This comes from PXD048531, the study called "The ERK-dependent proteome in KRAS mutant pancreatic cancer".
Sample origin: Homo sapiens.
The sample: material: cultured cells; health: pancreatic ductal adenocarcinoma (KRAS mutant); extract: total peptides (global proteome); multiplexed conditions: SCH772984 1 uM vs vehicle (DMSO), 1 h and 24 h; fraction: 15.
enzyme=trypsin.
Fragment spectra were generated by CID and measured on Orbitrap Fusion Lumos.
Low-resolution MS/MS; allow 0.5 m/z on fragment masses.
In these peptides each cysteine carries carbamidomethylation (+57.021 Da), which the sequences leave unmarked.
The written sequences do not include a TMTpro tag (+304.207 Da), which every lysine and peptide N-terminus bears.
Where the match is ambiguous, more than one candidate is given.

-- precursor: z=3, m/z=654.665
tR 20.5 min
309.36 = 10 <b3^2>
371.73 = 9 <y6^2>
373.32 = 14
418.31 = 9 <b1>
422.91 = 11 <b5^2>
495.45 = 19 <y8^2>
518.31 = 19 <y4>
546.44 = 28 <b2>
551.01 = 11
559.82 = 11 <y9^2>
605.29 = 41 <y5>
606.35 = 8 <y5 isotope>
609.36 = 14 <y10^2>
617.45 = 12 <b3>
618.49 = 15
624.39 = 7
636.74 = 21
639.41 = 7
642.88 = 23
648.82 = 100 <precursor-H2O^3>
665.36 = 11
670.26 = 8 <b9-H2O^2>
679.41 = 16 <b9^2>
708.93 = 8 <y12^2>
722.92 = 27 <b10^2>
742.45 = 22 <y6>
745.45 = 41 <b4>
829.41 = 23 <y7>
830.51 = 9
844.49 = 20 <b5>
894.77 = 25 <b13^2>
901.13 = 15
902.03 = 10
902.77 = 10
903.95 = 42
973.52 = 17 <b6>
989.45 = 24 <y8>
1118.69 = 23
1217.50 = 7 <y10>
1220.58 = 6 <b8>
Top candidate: LQAQVECSHSSQQR
How sure: high
Other contenders: nothing close
Elemental formula: C73[13C]7H133N25[15N]2O28S | Theoretical neutral mass: 1960.9710 Da | Matched intensity: 71% | Backbone bonds with an ion: 11 of 13 | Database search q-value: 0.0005 | Protein: Golgin subfamily A member 3 (GOLGA3, Q08378)